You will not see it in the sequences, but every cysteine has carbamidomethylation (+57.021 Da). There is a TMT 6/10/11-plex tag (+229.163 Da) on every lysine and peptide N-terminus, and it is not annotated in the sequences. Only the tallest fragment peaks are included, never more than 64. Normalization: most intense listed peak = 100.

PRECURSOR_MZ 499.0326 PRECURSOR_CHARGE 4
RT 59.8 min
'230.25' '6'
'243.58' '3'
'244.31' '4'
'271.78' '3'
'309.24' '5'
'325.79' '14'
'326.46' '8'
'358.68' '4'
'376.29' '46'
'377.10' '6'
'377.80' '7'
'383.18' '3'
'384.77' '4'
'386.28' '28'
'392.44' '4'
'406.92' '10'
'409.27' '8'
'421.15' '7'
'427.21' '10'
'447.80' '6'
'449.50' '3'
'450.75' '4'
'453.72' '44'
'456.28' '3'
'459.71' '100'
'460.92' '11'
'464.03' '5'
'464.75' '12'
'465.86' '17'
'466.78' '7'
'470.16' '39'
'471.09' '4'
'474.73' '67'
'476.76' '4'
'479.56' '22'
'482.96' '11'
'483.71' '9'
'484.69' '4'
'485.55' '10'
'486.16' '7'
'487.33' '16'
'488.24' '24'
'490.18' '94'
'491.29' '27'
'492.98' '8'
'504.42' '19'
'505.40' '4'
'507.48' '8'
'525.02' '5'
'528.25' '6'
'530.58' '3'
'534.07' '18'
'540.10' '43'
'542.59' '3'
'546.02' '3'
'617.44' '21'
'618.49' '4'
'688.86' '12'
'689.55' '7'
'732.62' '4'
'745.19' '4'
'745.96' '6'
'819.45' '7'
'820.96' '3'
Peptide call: RKS(+79.97)YTSDLQK, medium; RKSY(+79.97)TSDLQK, very low
Organism: Mus musculus
Annotated peaks, assuming the first: 459.71 (b7+++) | 474.73 (parent-H3PO4++++) | 376.29 (y1) | 540.10 (b9+++) | 386.28 (b1) | 488.24 (b4-H3PO4++) | 617.44 (y3) | 504.42 (y2) | 487.33 (y2-NH3) | 688.86 (b7++) | 427.21 (b7-H3PO4+++) | 406.92 (b3-H3PO4++) | 819.45 (y5) | 377.10 (y1 isotope) | 618.49 (y3 isotope) | 505.40 (y2 isotope)

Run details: Sample species: Mus musculus. The study asks how striatal RasGRP1 contributes to L-DOPA-induced dyskinesia in a 6-hydroxydopamine lesioned mouse model of Parkinson disease. Striatum from wild type and RasGRP1 knockout mice treated with L-DOPA was analysed by TMT-labelled phosphoproteomics, with both genotypes multiplexed in each plex. Sample conditions: material: striatum; treatment: L-DOPA; extract: phosphopeptide enrichment (Fe-NTA). Digestion: trypsin. Measured on Orbitrap Fusion (CID). Fragment m/z values are accurate only to about 0.5.